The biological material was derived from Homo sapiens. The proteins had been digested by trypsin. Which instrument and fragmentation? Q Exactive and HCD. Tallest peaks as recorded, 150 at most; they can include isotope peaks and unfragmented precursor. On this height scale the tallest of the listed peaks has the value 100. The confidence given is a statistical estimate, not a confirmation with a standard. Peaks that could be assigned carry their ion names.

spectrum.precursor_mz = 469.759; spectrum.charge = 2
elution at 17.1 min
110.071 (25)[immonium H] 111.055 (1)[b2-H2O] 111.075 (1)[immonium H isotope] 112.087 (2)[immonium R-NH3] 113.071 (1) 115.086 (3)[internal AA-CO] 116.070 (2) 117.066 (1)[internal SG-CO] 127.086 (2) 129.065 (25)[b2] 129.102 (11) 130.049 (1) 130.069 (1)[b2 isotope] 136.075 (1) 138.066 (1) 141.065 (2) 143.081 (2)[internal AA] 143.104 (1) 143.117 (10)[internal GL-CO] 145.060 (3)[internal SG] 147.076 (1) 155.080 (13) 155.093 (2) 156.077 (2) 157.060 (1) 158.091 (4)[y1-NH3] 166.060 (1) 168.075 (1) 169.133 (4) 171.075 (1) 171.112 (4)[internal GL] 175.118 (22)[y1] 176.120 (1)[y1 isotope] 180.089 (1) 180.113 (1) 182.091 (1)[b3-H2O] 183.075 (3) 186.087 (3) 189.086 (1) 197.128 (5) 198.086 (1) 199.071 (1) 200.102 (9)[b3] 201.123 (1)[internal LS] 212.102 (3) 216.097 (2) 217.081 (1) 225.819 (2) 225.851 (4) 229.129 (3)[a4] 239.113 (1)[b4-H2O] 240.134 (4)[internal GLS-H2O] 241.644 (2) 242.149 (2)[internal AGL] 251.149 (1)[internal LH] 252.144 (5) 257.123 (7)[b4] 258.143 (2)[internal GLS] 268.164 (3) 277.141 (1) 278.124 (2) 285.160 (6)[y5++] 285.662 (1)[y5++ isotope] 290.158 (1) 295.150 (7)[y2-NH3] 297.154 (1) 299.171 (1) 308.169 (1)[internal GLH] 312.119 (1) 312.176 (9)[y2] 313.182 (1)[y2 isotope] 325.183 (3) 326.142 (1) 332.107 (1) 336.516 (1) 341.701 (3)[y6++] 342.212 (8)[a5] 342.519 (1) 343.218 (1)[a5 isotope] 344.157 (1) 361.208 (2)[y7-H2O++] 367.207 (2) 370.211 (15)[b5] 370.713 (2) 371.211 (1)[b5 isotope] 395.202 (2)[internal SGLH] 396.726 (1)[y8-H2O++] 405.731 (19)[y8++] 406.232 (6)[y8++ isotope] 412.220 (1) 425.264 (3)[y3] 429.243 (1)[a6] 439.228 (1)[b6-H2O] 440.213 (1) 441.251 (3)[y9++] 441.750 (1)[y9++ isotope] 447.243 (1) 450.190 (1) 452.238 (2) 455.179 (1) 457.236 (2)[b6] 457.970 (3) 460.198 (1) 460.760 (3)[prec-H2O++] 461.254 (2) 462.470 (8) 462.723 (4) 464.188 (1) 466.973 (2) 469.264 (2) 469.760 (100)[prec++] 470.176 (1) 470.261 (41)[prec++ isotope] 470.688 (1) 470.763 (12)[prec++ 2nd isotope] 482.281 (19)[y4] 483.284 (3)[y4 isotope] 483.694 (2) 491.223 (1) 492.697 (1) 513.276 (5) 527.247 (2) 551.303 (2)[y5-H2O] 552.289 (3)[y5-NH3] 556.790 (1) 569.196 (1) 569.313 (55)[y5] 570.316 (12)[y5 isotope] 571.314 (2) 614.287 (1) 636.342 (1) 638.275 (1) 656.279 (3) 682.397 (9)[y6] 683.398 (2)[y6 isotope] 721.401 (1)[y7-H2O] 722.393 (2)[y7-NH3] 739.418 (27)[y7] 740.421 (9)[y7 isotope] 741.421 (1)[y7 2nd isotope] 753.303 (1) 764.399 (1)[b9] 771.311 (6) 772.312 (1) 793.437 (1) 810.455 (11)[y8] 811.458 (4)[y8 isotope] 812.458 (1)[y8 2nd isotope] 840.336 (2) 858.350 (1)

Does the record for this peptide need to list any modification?
No, nothing to report.

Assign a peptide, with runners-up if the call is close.
GAAGLSGLHR
Confidence: high
Also possible: nothing close

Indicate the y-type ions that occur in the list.
y1, y2, y3, y4, y5, y6, y7, y8 and y9.